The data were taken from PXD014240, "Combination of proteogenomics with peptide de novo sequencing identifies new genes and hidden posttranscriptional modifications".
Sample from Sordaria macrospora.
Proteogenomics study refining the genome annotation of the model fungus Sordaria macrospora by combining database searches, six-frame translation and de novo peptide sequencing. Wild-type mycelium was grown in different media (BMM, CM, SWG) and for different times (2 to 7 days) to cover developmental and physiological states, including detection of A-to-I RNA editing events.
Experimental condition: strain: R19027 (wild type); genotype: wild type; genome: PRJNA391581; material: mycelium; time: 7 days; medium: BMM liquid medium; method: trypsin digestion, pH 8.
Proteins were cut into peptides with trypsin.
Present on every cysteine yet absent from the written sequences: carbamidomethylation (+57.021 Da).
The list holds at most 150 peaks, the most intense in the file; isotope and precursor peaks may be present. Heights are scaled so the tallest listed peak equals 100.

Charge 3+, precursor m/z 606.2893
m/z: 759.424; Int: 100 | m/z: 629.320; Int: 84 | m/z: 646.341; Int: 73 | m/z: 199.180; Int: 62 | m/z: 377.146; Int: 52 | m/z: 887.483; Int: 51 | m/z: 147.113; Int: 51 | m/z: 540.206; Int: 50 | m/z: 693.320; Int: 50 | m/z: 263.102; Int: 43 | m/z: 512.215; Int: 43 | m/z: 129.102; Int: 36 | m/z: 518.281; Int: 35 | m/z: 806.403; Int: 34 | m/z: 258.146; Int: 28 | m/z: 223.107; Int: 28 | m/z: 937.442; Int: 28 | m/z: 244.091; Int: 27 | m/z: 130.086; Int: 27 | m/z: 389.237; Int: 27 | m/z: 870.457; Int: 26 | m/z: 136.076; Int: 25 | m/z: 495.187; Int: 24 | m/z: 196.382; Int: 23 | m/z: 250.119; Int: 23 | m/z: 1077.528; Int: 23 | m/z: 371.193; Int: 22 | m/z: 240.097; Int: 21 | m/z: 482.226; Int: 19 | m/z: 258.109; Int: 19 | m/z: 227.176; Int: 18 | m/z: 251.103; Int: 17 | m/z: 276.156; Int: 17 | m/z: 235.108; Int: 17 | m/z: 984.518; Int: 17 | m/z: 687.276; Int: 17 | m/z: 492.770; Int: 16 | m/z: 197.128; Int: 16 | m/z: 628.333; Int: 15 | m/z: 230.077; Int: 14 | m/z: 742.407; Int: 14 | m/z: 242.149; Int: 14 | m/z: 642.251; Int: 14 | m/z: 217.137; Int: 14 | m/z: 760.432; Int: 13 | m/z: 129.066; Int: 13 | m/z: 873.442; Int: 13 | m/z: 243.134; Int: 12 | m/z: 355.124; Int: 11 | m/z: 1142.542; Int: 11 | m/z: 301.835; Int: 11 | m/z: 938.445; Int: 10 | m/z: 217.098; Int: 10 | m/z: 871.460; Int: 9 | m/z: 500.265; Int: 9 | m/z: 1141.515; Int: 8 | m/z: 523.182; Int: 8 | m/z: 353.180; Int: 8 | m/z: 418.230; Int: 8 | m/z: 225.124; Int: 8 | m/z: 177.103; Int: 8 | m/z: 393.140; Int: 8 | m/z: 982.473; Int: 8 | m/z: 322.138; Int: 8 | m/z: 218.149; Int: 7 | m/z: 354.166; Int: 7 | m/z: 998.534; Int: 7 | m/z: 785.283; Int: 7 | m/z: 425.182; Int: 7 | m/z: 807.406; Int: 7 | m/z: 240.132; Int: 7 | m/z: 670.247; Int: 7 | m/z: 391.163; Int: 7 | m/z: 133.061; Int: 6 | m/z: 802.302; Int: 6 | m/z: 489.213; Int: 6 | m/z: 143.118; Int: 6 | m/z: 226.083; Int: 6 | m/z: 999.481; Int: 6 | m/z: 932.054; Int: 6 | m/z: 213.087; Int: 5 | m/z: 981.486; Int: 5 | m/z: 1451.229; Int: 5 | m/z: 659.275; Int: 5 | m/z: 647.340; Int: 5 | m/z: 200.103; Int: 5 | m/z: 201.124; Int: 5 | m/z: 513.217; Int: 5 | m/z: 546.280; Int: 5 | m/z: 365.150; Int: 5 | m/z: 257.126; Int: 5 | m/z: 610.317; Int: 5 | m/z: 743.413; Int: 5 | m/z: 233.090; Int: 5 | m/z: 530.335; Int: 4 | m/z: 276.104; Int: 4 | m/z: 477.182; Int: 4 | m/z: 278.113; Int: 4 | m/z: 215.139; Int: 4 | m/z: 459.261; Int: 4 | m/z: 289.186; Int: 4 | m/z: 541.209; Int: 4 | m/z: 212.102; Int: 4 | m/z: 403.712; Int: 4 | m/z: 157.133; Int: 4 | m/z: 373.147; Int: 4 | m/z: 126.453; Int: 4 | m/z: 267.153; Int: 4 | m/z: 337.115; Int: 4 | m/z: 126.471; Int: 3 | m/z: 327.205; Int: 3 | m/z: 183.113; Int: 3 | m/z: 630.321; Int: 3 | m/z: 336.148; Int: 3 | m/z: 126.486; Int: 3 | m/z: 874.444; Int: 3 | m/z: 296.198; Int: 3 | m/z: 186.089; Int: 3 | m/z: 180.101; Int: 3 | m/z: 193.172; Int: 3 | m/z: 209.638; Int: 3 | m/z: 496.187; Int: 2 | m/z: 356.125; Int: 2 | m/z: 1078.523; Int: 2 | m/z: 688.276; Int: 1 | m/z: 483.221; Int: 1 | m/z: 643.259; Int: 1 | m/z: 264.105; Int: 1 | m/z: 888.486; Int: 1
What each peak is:
mz,ion
147.113,y1 +K
276.156,y2 +E
389.237,y3 +L
518.281,y4 +E
646.341,y5 +Q
759.424,y6 +L
887.483,y7 +Q
263.102,b2 +FD
377.146,b3 +N
540.206,b4 +Y
687.276,b5 +F
802.302,b6 +D
129.102,y1-H2O
130.086,y1-NH3
258.146,y2-H2O
500.265,y4-H2O
628.333,y5-H2O
629.320,y5-NH3
870.457,y7-NH3
523.182,b4-NH3
670.247,b5-NH3
785.283,b6-NH3
235.108,a2
512.215,a4
215.139,internal-EL-CO
225.124,internal-EL-H2O
230.077,internal-DN
240.097,internal-QE-H2O
242.149,internal-QL
243.134,internal-EL
244.091,internal-DQ
250.119,internal-NY-CO
257.126,internal-QQ
258.109,internal-QE
278.113,internal-NY
353.180,internal-LQE-H2O
371.193,internal-LQE
391.163,internal-FDQ
393.140,internal-DNY
425.182,internal-NYF
136.076,Imm-Y
264.105,b2 iso1
513.217,a4 iso1
541.209,b4 iso1
630.321,y5-NH3 iso1
647.340,y5 iso1
688.276,b5 iso1
760.432,y6 iso1
871.460,y7-NH3 iso1
888.486,y7 iso1
Sequences that fit:
1. FDNYFDQQLQELEK (90%)
Chemical formula: C82H117N19O28; Precursor mass error: +8.0 ppm; Explained intensity: 60%; Bonds covered: 12 of 13; From protein: Signal recognition particle receptor subunit alpha homolog (SMACR_01309, A0A8S8ZUT1); Taxon: Sordaria macrospora; Neutral mass: 1815.846 Da
Likely also present: IISYAQGFMLM(+15.99)QEAAK [z=3] - y2 218.149, b2 227.176, y3 289.186, y4 418.230, y6 693.320, y7 806.403, y8 937.442